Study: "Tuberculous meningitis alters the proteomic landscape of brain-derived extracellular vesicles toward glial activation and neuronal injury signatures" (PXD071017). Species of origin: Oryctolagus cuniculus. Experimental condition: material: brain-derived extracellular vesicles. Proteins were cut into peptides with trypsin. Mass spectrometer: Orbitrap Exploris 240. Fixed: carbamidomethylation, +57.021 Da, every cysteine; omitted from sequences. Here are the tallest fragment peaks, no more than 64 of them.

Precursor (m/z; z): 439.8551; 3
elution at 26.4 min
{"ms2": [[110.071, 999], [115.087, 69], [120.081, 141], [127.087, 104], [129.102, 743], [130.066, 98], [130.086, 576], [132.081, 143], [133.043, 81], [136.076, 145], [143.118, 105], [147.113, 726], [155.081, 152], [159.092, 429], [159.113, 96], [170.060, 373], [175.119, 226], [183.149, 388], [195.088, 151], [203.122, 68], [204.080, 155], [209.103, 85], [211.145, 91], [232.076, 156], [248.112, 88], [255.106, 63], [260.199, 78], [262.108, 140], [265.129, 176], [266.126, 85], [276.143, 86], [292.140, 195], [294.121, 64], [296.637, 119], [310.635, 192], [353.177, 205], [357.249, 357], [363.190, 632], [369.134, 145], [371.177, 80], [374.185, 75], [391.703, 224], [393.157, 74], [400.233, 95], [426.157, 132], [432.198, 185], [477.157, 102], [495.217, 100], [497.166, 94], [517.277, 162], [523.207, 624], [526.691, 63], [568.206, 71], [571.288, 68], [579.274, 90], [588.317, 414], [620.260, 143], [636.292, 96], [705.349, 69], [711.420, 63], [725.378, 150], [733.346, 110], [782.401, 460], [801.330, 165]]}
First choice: CAPSDTGGDQGPR
Probability correct: 0.60
Competing matches: DCVDSSCSFLK (0.05)
Peaks accounted for, taking the likeliest candidate: {"y1": 175.119, "y10(2+)": 495.217, "y12(2+)": 579.274, "b2": 232.076, "a1": 133.043, "a2": 204.080}